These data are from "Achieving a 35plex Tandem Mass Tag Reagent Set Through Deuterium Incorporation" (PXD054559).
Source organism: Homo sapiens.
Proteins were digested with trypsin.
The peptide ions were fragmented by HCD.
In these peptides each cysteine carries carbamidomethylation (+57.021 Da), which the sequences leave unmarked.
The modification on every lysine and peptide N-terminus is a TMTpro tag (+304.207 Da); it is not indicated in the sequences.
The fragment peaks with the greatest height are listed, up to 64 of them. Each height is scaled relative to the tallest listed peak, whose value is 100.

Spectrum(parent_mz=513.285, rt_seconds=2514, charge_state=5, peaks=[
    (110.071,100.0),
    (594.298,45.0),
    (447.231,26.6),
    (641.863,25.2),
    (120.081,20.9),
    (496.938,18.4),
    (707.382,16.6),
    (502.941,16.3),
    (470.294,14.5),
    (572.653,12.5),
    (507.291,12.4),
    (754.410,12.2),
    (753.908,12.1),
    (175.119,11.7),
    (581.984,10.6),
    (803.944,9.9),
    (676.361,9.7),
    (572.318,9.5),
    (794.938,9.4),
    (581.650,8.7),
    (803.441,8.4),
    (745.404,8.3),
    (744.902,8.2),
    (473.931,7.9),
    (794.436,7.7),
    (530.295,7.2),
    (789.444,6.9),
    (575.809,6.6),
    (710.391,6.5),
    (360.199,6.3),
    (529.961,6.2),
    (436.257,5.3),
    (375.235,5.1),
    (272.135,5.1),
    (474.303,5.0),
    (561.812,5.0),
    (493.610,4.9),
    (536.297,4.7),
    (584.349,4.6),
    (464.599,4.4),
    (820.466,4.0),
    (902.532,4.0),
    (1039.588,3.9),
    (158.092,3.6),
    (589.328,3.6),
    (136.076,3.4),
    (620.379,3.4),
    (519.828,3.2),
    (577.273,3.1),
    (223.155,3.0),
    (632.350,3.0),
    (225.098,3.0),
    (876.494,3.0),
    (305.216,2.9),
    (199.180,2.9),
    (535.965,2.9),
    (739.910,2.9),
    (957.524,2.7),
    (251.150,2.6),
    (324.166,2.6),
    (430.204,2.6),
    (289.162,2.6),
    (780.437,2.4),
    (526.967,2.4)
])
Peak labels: {"y(1)+": 175.119, "y(2)+": 289.162, "y(3)+": 360.199, "y(4)+": 447.231, "y(5)+": 594.298, "y(6)+": 707.382, "y(7)+": 820.466, "y(8)+": 957.524, "y(10)++": 572.318, "b(3)++": 470.294, "b(4)++": 519.828, "b(5)++": 584.349, "b(6)++": 641.863, "b(7)++": 710.391, "b(7)+++": 473.931, "b(8)++": 753.908, "b(8)+++": 502.941, "b(9)++": 803.441, "b(9)+++": 535.965, "b(10)+++": 581.650, "y(1)-NH3+": 158.092, "y(2)-NH3+": 272.135, "y(4)-NH3+": 430.204, "y(5)-NH3+": 577.273, "b(8)-H2O++": 744.902, "b(9)-H2O++": 794.436, "b(9)-NH3++": 794.938, "internal HL-CO": 223.155, "internal HS": 225.098, "internal HL": 251.150, "internal HSV": 324.166, "immonium H": 110.071, "immonium F": 120.081, "intact tag": 305.216, "b(9)+++ isotope": 536.297, "b(10)+++ isotope": 581.984, "b(8)-H2O++ isotope": 745.404, "b(8)++ isotope": 754.410, "b(9)++ isotope": 803.944}
Candidate: KSDVEDHSVHLLFSANR
Confidence in the match: 0.99
Competing matches: none found
Elemental formula: C100[13C]14H182N28[15N]4O34
Intensity explained: 76%
Bonds covered: 14 of 16
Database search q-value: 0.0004
Protein's organism: Homo sapiens